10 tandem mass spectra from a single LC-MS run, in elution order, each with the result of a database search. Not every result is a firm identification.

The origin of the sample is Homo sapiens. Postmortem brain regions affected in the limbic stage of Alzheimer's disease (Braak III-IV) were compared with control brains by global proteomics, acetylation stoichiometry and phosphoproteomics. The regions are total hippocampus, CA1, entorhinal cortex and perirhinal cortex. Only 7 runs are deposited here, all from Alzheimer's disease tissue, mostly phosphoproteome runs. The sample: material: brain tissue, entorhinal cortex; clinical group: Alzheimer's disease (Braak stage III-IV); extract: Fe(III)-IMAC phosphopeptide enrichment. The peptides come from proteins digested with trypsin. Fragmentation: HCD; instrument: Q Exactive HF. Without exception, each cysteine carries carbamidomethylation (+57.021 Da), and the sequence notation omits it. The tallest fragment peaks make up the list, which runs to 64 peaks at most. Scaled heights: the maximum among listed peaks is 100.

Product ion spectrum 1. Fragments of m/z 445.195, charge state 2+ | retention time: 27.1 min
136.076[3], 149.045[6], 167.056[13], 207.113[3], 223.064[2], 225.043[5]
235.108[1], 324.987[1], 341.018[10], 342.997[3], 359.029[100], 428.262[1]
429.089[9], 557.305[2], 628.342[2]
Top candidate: YAEAVT[Phospho]R (90%)
Modified residues: phosphorylation on T6
Theoretical neutral mass: 888.3742 Da
Matched intensity: 8%
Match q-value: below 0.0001
Source protein: Phosphoglycerate kinase 1 (PGK1, P00558)
Protein positions: 324-330
Labelled peaks:
235.11 b2
428.26 y4-H3PO4
557.31 y5-H3PO4
628.34 y6-H3PO4
207.11 a2
136.08 imm. Y

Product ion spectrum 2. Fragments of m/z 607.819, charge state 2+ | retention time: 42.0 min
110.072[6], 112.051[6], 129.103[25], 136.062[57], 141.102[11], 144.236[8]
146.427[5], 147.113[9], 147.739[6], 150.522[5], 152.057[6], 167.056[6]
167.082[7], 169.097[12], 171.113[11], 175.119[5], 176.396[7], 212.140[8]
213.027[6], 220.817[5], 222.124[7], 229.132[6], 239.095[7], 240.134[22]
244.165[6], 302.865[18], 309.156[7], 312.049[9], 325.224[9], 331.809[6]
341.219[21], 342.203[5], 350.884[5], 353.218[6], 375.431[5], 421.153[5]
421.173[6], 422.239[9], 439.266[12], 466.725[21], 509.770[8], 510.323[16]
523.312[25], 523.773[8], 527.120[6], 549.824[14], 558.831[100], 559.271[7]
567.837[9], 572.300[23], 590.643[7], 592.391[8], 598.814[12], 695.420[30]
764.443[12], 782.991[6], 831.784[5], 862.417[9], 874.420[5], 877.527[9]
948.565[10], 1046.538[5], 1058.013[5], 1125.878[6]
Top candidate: APALS[Phospho]PTRPPK (99%)
Modified residues: phosphorylation on S5
Theoretical neutral mass: 1213.6220 Da
Matched intensity: 54%
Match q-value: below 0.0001
Labelled peaks:
147.11 y1
244.17 y2
341.22 y3
695.42 y6
862.42 y7
1046.54 y9
523.77 y9++
572.30 y10++
169.10 b2
240.13 b3
353.22 b4
874.42 b8
129.10 y1-H2O
764.44 y7-H3PO4
877.53 y8-H3PO4
439.27 y8-H3PO4++
948.57 y9-H3PO4
523.31 y10-H3PO4++
222.12 b3-H2O
422.24 b5-H3PO4
141.10 a2
212.14 a3
325.22 a4
558.83 parent-H3PO4++
598.81 parent-H2O++

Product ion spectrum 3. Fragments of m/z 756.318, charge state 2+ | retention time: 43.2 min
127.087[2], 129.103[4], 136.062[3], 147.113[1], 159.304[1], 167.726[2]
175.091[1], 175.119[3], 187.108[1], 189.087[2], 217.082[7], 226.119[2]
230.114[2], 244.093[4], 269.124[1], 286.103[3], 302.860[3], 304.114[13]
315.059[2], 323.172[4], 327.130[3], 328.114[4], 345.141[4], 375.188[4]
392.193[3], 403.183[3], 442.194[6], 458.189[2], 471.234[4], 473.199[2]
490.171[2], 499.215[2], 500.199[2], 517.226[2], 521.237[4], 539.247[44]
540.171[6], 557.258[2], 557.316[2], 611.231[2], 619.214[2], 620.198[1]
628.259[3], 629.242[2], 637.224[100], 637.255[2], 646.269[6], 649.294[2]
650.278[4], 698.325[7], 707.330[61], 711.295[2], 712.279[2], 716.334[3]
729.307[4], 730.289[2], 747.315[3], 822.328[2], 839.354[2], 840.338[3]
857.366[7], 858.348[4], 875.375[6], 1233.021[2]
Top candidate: GTQADWES[Phospho]PERR (90%)
Modified residues: phosphorylation on S8
Theoretical neutral mass: 1510.6202 Da
Matched intensity: 19%
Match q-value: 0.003
Source protein: Voltage-dependent R-type calcium channel subunit alpha-1E (CACNA1E, Q15878)
Protein positions: 2106-2117
Labelled peaks:
175.12 y1
557.32 y4
473.20 b5
471.23 y7-H3PO4++
269.12 b3-H2O
707.33 parent-H3PO4++
747.32 parent-H2O++

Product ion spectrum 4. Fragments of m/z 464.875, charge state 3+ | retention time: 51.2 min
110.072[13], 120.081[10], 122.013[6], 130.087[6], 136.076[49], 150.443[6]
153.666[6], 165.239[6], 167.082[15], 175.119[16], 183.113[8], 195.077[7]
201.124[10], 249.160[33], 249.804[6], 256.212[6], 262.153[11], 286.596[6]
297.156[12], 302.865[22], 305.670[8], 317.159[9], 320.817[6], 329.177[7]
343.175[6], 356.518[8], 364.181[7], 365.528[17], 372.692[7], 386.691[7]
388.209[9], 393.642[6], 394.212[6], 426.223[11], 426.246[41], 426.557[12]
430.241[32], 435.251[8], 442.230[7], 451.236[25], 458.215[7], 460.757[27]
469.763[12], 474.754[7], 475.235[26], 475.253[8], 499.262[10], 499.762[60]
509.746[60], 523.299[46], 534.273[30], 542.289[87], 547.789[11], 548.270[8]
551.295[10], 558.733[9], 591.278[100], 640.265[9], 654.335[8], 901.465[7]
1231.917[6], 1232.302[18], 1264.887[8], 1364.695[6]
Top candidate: IYS[Phospho]PVRS[Phospho]PSAR (98%)
Modified residues: phosphorylation on S3 and phosphorylation on S7
Theoretical neutral mass: 1391.6000 Da
Matched intensity: 36%
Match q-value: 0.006
Source protein: Pleckstrin homology domain-containing family A member 6 (PLEKHA6, Q9Y2H5)
Protein positions: 470-480
Labelled peaks:
175.12 y1
430.24 y4
475.24 y8++
317.16 y8+++
558.73 y9++
499.26 y5-H3PO4
426.25 y8-H3PO4++
509.75 y9-H3PO4++
591.28 y10-H3PO4++
249.16 a2
136.08 imm. Y

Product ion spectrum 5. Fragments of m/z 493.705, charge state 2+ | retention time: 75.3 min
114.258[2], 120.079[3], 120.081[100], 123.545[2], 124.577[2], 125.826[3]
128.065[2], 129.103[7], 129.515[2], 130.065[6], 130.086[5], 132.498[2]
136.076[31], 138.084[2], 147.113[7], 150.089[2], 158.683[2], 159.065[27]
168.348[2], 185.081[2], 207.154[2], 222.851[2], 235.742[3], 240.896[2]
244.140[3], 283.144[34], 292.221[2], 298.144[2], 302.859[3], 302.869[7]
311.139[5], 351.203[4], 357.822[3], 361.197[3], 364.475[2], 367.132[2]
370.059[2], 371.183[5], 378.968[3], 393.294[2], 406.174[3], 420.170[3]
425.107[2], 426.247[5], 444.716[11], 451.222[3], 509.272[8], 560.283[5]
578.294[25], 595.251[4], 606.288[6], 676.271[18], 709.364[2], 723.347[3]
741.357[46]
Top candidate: FYS[Phospho]GTGFK (99%)
Modified residues: phosphorylation on S3
Theoretical neutral mass: 985.3946 Da
Matched intensity: 70%
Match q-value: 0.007
Source protein: V-type proton ATPase 116 kDa subunit a 1 (ATP6V0A1, Q93050)
Protein positions: 814-821
Labelled peaks:
147.11 y1
351.20 y3
509.27 y5
676.27 y6
420.17 y7++
311.14 b2
129.10 y1-H2O
130.09 y1-NH3
578.29 y6-H3PO4
741.36 y7-H3PO4
371.18 y7-H3PO4++
595.25 b6-H3PO4
283.14 a2
444.72 parent-H3PO4++
120.08 imm. F
136.08 imm. Y

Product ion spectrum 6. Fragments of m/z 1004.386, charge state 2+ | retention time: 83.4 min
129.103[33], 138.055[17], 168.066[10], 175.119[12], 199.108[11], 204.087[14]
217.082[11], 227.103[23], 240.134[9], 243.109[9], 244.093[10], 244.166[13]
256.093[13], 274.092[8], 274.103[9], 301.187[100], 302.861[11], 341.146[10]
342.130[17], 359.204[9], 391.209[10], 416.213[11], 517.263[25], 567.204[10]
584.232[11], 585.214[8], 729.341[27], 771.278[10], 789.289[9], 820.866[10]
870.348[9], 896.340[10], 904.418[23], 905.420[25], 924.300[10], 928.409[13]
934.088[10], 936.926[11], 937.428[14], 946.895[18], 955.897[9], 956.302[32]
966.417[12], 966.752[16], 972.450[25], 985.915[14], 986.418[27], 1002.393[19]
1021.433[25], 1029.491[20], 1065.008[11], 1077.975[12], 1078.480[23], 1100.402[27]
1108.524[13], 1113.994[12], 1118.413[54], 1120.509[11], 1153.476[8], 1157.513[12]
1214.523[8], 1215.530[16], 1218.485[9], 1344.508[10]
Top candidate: TDDGCLENTPDTAEFS[Phospho]R (85%)
Modified residues: phosphorylation on S16
Theoretical neutral mass: 2006.7565 Da
Matched intensity: 10%
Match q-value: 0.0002
Source protein: Isoform 2 of Neuroendocrine protein 7B2 (SCG5, P05408-2)
Protein positions: 125-141
Labelled peaks:
175.12 y1
1002.39 y8
896.34 y15++
217.08 b2
391.21 y3-H3PO4
904.42 y8-H3PO4
905.42 y8-H3PO4 13C

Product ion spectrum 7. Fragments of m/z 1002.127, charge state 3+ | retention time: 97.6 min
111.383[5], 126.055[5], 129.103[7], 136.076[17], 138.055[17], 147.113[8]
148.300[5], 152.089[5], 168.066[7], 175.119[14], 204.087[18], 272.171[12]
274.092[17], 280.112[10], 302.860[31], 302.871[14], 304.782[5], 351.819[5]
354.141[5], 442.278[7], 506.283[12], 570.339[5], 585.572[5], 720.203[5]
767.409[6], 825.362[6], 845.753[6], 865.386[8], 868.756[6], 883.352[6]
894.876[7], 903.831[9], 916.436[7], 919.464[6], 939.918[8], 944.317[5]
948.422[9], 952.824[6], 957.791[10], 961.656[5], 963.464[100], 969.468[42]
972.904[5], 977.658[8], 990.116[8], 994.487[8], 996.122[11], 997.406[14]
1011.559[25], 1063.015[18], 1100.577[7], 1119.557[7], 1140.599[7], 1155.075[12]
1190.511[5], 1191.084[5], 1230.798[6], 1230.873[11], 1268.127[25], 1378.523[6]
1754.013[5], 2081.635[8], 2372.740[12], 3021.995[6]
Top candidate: TGGSS[Phospho]PEALHRPYGCDVEPQALNEAIR (60%); or T[Phospho]GGSSPEALHRPYGCDVEPQALNEAIR (15%); or TGGS[Phospho]SPEALHRPYGCDVEPQALNEAIR (10%)
Source protein: Tyrosine-protein kinase ABL2 (ABL2, P42684)
Protein positions: 68-94
Labelled peaks (first sequence):
175.12 y1
1011.56 y9
506.28 y9++
1140.60 y10
916.44 y16++
994.49 y17++
1063.02 y18++
1119.56 y19++
1155.08 y20++
1268.13 y22++
883.35 b16++
997.41 b18++
948.42 b18-H3PO4++
969.47 parent-H3PO4+++
996.12 parent-H2O+++
136.08 imm. Y

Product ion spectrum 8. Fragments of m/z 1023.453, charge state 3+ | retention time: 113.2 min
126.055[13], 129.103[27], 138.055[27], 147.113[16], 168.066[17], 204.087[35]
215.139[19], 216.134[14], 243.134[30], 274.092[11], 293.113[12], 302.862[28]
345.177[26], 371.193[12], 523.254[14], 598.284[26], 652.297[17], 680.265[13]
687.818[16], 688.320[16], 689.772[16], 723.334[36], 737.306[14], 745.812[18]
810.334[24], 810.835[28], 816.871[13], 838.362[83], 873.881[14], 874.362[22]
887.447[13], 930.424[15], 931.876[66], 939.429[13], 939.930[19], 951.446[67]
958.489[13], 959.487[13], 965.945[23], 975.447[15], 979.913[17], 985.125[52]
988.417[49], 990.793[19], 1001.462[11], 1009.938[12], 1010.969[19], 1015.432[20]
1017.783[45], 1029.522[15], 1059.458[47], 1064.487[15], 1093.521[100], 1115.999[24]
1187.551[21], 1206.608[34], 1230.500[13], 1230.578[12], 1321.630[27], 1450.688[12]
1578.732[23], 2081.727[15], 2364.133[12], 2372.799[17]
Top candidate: KSEPSS[Phospho]PDHGSSTIEQDLAALDAEM[Oxidation]TQK (45%); or KSEPS[Phospho]SPDHGSSTIEQDLAALDAEM[Oxidation]TQK (40%); or KSEPSSPDHGS[Phospho]STIEQDLAALDAEM[Oxidation]TQK (5%)
Source protein: 1-phosphatidylinositol 4,5-bisphosphate phosphodiesterase beta-1 (PLCB1, Q9NQ66)
Protein positions: 977-1004
Labelled peaks (first sequence):
147.11 y1
523.25 y4
652.30 y5
723.33 y6
838.36 y7
951.45 y8
1093.52 y10
1206.61 y11
1321.63 y12
1578.73 y14
216.13 b2
345.18 b3
745.81 b14++
810.33 b15++
874.36 b16++
931.88 b17++
988.42 b18++
1059.46 b20++
1116.00 b21++
129.10 y1-H2O
887.45 y8-CH4SO
958.49 y9-CH4SO
1029.52 y10-CH4SO
975.45 y18-NH3++
598.28 b6-H3PO4
680.27 b13-H2O++
939.43 b18-H3PO4++
979.91 b18-NH3++
1015.43 b19-NH3++
990.79 parent-H3PO4+++
1017.78 parent-NH3+++
215.14 internal TI
243.13 internal IE
371.19 internal IEQ
810.84 b15++ 13C
939.93 b18-H3PO4++ 13C
959.49 y9-CH4SO 13C

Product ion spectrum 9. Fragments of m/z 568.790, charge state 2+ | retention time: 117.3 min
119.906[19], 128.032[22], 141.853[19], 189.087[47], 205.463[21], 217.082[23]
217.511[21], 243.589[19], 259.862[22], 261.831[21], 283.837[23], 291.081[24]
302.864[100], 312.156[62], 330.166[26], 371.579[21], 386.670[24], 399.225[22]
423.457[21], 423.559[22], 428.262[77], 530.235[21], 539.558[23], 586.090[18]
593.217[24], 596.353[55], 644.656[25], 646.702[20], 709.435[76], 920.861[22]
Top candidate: DTLLS[Phospho]VPGVR (90%)
Modified residues: phosphorylation on S5
Theoretical neutral mass: 1135.5638 Da
Matched intensity: 39%
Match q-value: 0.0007
Source protein: Probable proton-coupled zinc antiporter SLC30A3 (SLC30A3, Q99726)
Protein positions: 307-316
Labelled peaks:
428.26 y4
217.08 b2
330.17 b3
596.35 y6-H3PO4
709.44 y7-H3PO4
312.16 b3-H2O
189.09 a2

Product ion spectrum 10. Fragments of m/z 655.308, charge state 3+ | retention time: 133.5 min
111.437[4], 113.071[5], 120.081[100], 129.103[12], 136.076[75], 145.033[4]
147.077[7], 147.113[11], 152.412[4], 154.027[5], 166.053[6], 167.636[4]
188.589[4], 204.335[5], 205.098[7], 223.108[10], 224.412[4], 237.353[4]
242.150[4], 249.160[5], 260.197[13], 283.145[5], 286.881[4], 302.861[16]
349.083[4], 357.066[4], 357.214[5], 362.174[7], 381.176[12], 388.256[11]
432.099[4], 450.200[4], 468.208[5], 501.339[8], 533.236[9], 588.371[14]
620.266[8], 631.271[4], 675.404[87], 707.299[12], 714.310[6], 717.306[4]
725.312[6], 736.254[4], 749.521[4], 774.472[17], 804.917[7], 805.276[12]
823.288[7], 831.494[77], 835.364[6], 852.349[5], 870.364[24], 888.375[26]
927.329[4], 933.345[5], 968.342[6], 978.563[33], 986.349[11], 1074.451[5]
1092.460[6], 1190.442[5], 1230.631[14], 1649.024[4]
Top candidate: SST[Phospho]PPGESYFGVSSLQLK (45%); or S[Phospho]STPPGESYFGVSSLQLK (35%); or SS[Phospho]TPPGESYFGVSSLQLK (20%)
Source protein: Serine/arginine repetitive matrix protein 2 (SRRM2, Q9UQ35)
Protein positions: 1041-1058
Labelled peaks (first sequence):
147.11 y1
260.20 y2
388.26 y3
501.34 y4
588.37 y5
675.40 y6
774.47 y7
831.49 y8
978.56 y9
804.92 y15++
736.25 b7
823.29 b8
986.35 b9
1190.44 b11
129.10 y1-H2O
725.31 b8-H3PO4
805.28 b8-H2O
888.38 b9-H3PO4
968.34 b9-H2O
1092.46 b11-H3PO4
147.08 a2
205.10 internal FG
242.15 internal LQ
381.18 internal PPGE
468.21 internal PPGES
631.27 internal PPGESY
120.08 imm. F
136.08 imm. Y